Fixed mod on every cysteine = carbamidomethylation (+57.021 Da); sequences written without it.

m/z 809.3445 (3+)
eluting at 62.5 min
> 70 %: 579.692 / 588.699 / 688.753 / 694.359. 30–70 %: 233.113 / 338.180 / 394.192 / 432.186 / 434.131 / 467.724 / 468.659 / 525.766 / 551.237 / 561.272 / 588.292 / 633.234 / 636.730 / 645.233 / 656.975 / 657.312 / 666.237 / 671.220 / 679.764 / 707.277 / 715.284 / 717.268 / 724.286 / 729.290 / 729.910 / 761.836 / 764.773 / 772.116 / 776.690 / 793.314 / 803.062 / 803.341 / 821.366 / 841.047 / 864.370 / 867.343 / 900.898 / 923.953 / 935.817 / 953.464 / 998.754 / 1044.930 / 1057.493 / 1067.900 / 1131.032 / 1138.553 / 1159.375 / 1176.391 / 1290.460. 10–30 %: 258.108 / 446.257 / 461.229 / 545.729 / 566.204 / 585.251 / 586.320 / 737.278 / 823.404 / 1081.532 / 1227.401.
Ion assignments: y2 +YR at 338.180 | y5 +LNE at 694.359 | y6 +E at 823.404 | y8^2 +VQ at 525.766 | b10 at 1176.391 | b10^2 at 588.699 | b11^2 +I at 645.233 | b12^2 +S at 688.753 | b18^2 at 1044.930 | y7-NH3^2 at 467.724 | b10-H2O^2 at 579.692 | b12-H2O^2 at 679.764 | b13-H2O^2 at 729.290 | b14-H2O^2 at 793.314 | precursor-H2O^3 at 803.341
Peptide call: DHPSFCDDDSISVQELNEYR
Probability correct: 90%
PTMs: only the fixed ones
Formula: C101H148N28O40S
Precursor error: -0.5 ppm
Matched intensity: 30%
Backbone bonds with an ion: 6 of 19
Order not fixed by the main ion series: D1-S10, V13-Q14, L16-E18, Y19-R20

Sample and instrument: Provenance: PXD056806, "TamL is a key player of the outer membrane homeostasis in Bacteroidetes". The sample analysed here came from Flavobacterium johnsoniae. Experimental condition: medium: CYE medium. The peptides come from proteins digested with trypsin. Mass spectrometer: timsTOF Pro.